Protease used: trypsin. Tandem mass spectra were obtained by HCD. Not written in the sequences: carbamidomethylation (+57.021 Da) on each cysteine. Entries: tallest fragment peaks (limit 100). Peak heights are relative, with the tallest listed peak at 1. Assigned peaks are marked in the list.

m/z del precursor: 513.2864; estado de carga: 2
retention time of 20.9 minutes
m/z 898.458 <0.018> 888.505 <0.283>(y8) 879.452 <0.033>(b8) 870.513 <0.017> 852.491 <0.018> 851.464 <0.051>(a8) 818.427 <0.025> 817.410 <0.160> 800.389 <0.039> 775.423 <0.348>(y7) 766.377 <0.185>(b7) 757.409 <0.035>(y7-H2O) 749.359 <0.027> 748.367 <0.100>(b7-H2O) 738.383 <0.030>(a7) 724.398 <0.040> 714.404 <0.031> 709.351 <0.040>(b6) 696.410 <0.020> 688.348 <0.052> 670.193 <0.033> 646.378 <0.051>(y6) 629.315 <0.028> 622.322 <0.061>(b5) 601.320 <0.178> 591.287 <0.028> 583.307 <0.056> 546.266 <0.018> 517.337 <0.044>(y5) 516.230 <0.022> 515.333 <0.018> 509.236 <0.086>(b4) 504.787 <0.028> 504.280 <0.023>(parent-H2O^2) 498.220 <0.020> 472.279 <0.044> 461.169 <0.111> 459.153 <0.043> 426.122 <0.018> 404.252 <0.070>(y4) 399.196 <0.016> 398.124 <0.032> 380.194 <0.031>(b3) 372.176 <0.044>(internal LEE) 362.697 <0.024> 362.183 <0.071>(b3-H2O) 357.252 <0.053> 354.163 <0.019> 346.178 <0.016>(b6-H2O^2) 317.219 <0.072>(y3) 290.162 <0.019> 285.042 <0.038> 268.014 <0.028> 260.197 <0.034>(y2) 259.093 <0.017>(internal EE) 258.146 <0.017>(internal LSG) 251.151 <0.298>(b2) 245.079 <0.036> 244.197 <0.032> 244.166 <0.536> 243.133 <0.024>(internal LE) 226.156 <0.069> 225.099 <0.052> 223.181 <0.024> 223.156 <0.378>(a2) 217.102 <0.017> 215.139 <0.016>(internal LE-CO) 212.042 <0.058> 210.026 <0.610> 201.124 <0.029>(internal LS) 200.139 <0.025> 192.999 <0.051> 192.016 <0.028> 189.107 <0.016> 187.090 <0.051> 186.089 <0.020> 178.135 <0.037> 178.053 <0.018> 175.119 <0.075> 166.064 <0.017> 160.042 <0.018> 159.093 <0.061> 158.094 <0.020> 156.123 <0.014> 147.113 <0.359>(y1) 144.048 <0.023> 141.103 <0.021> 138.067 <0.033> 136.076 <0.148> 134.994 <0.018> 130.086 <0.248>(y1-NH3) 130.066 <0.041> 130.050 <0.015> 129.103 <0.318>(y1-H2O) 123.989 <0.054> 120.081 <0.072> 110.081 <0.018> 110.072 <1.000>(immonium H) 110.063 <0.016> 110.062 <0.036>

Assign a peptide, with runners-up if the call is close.
HLEELSGIK - 0.99

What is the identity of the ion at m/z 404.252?
The ion observed at m/z 404.252 is y4. It represents the last 4 residues (SGIK), charge 1+.

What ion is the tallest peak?
You are looking at immonium H at m/z 110.072, which corresponds to the immonium ion of histidine.